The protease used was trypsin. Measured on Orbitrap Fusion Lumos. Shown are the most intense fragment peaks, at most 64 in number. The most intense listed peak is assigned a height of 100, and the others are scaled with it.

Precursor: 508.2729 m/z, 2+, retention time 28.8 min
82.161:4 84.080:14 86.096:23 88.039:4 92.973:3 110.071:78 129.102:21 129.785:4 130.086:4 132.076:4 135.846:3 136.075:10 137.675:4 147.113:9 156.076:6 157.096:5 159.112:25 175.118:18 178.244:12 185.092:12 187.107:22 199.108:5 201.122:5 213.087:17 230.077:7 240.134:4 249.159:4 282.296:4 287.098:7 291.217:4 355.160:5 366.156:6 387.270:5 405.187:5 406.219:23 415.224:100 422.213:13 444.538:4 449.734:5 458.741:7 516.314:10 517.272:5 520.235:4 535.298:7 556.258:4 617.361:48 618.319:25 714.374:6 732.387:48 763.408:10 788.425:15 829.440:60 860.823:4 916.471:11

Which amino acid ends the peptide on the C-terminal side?
That is arginine (R).

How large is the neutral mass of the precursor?
Neutral mass: 1014.531 Da; formula: (m/z − 1.00728) × 2.

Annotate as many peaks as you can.
175.118 [y(1)] | 387.270 [y(3)] | 516.314 [y(4)] | 617.361 [y(5)] | 732.387 [y(6)] | 829.440 [y(7)] | 415.224 [y(7)²⁺] | 916.471 [y(8)] | 458.741 [y(8)²⁺] | 187.107 [b(2)] | 714.374 [y(6)-H2O] | 406.219 [y(7)-H2O²⁺] | 449.734 [y(8)-H2O²⁺] | 159.112 [a(2)] | 157.096 [SP-CO internal] | 185.092 [SP internal] | 213.087 [PD internal] | 556.258 [PDTEL internal] | 86.096 [immonium L/I] | 88.039 [immonium D]

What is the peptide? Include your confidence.
VSPDTELVR - 0.99
Likely co-fragmented peptide: DNGLTNIDR [z=2] - 230.077 [b(2)] | 287.098 [b(3)] | 517.272 [y(4)] | 618.319 [y(5)] | 788.425 [y(7)]